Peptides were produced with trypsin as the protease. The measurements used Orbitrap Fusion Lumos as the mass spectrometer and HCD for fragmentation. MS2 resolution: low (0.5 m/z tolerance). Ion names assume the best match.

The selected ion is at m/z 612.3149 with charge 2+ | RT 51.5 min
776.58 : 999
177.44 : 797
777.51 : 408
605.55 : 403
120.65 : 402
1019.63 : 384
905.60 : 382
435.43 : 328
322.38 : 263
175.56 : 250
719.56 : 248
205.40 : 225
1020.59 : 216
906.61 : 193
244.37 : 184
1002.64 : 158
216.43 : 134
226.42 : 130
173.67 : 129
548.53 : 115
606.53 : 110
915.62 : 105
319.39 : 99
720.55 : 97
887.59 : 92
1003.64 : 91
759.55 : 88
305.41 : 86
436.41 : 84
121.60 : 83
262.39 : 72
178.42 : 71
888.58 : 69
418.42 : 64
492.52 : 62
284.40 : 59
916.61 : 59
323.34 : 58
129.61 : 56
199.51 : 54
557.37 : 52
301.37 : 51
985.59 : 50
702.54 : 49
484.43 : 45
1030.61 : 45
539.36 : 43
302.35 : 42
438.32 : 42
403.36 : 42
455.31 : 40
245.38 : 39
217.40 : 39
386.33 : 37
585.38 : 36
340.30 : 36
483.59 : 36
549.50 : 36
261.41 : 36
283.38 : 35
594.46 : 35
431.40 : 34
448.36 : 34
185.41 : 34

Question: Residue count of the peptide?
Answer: It contains 11 residues.

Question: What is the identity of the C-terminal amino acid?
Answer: The residue is arginine (R).

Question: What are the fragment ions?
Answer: y2 +FR (322.38), y3 +L (435.43), y4 +L (548.53), y5 +G (605.55), y6 +N (719.56), y7 +G (776.58), y8 +E (905.60), y9 +N (1019.63), b2 +GF (205.40), b3 +N (319.39), b4 +E (448.36), y2-NH3 (305.41), y3-NH3 (418.42), y6-NH3 (702.54), y7-NH3 (759.55), y8-H2O (887.59), y9-NH3 (1002.64), b3-H2O (301.37), b4-NH3 (431.40), a2 (177.44), y3 M+1 (436.41), y4 M+1 (549.50), y5 M+1 (606.53), y6 M+1 (720.55), y7 M+1 (777.51), y8 M+1 (906.61), y9-NH3 M+1 (1003.64), y9 M+1 (1020.59)

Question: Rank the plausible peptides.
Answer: GFNEGNGLLFR
Estimated confidence: high, 99%
Lower-ranked matches: none

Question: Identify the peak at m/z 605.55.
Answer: For m/z 605.55, the assignment is y5: the last 5 residues (GLLFR), charge 1+.

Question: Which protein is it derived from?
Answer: Calpain-like protein, putative (TB927.1.2260, Q4GYZ5), residues 27 to 37; the same sequence is also encoded elsewhere (other genes: 1).